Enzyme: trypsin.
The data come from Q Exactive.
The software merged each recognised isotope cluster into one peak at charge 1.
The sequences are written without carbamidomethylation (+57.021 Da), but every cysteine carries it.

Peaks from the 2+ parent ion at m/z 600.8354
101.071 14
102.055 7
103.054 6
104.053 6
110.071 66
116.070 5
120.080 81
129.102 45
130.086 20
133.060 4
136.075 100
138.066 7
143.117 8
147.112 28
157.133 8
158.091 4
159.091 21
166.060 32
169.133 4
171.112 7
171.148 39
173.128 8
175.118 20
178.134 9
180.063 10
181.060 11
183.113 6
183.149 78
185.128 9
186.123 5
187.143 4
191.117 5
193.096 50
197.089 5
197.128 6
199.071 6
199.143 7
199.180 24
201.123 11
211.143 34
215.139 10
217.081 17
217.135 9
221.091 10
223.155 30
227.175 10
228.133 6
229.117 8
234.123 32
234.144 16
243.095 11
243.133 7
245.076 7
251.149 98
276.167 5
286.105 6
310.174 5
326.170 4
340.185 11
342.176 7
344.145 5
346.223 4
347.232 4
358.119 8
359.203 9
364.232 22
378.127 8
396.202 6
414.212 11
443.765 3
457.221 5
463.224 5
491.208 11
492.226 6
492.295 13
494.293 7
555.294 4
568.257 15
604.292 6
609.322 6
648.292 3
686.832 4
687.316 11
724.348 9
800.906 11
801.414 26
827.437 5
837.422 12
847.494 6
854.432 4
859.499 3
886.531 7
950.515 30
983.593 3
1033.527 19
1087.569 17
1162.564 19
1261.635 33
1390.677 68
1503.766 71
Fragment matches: 110.07 [imm H]; 120.08 [imm F]; 129.10 [y1-H2O]; 130.09 [y1-NH3]; 147.11 [y1]; 223.16 [a2]; 234.14 [y2]; 251.15 [b2]; 344.15 [IDD internal]; 346.22 [b3-H2O]; 347.23 [y3]; 364.23 [b3]; 378.13 [DDF internal]; 491.21 [IDDF internal]; 494.29 [y4]; 609.32 [y5]; 724.35 [y6]; 837.42 [y7]; 854.43 [b7]; 950.52 [y8]; 1087.57 [y9]
Shortlist:
1. LHLIDDFLSK, probability 0.99
Precursor mass error: +1.0 ppm
Share of listed intensity explained: 32%
Residues whose order the peaks leave open: none